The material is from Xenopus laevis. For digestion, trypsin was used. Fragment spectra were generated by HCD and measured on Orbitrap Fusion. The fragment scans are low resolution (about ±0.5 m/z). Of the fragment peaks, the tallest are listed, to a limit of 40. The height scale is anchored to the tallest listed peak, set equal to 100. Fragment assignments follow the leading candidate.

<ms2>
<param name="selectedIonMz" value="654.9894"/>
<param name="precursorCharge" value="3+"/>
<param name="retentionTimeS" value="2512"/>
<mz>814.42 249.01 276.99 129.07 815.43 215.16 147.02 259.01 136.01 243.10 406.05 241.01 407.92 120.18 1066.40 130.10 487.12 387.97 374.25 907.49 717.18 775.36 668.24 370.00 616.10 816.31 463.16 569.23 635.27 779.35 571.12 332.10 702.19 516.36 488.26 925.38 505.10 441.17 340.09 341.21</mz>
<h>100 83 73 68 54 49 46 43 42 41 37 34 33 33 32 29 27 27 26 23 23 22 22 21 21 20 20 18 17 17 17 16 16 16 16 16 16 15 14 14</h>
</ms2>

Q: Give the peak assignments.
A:
y1 +K 147.02
y3 +KV 374.25
y6 +TEI 717.18
y7 +P 814.42
y7(2+) 407.92
y13(2+) 779.35
b2 +FE 276.99
b3 +E 406.05
b4 +V 505.10
y1-H2O 129.07
y8-NH3 925.38
b2-H2O 259.01
b3-H2O 387.97
a2 249.01
b5-H2O or y5 616.10
imm(F) 120.18
y7 iso1 815.43

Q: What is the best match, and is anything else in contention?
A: FEEVEEEEQPTEIKVK
P(correct): 99%

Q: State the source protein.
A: Nucleolar protein 58 (nop58.L, Q0P3Q8), residues 446 to 461 (not unique: other genes encoding it, 4).

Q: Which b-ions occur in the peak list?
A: b2, b3 and b4.